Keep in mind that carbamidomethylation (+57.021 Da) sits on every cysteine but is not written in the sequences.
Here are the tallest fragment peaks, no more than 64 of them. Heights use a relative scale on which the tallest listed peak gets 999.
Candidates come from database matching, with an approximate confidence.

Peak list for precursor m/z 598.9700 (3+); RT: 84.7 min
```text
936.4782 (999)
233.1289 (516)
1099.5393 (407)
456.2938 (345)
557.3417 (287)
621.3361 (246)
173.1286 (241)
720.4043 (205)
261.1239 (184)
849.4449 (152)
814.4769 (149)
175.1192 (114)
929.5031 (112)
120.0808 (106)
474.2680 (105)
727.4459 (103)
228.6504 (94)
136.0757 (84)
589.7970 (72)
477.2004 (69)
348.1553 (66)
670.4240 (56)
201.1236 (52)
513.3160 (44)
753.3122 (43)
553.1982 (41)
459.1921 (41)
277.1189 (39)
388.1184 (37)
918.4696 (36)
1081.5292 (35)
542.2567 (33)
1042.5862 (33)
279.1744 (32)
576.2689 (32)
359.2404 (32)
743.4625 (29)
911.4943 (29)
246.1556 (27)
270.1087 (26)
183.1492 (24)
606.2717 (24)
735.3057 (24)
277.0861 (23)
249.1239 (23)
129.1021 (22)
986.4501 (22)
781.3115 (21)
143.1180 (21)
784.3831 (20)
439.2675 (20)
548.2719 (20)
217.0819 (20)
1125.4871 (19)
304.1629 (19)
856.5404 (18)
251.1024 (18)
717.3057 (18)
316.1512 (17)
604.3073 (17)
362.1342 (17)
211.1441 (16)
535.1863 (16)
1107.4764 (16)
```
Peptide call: SLFEEM[+15.9949]IDSGITPIAR, probability 99%
Molecular formula: C78H127N19O27S
Error: +0.7 ppm
Share of listed intensity explained: 35%
Bonds covered: 12 of 15
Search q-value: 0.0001
Protein: Smr domain-containing protein (KIW84_042400, A0A9D4XCB9)
Species: Pisum sativum
Neutral mass: 1793.888 Da
Stretches of unproven order: S1-L2, F3-E5
Peak assignments: 175.1192 -> y1, 246.1556 -> y2, 359.2404 -> y3, 456.2938 -> y4, 228.6504 -> y4^2+, 557.3417 -> y5, 279.1744 -> y5^2+, 670.4240 -> y6, 727.4459 -> y7, 814.4769 -> y8, 929.5031 -> y9, 1042.5862 -> y10, 201.1236 -> b2, 606.2717 -> b5, 753.3122 -> b6, 1125.4871 -> b10, 439.2675 -> y4-17, 911.4943 -> y9-18, 735.3057 -> b6-18, 1107.4764 -> b10-18, 173.1286 -> a2, 316.1512 -> int IDS, 553.1982 -> int FEEM[+15.9949], 120.0808 -> imm(F)

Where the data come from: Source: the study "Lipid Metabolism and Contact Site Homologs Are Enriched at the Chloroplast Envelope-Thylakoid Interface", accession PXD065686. The specimen is from Lathyrus oleraceus. The study asks how lipids move from the chloroplast envelope to the thylakoid membrane, testing for direct membrane contacts. Pea chloroplast membranes were split into inner envelope and thylakoid fractions and then separated on continuous sucrose gradients. Serial gradient fractions were profiled by proteomics to find proteins enriched in an intermediate-density membrane population. Conditions of this sample: material: chloroplast membrane fraction; extract: sucrose gradient membrane fraction, in-gel tryptic digest. Protease used: trypsin. Data acquired on Orbitrap Eclipse.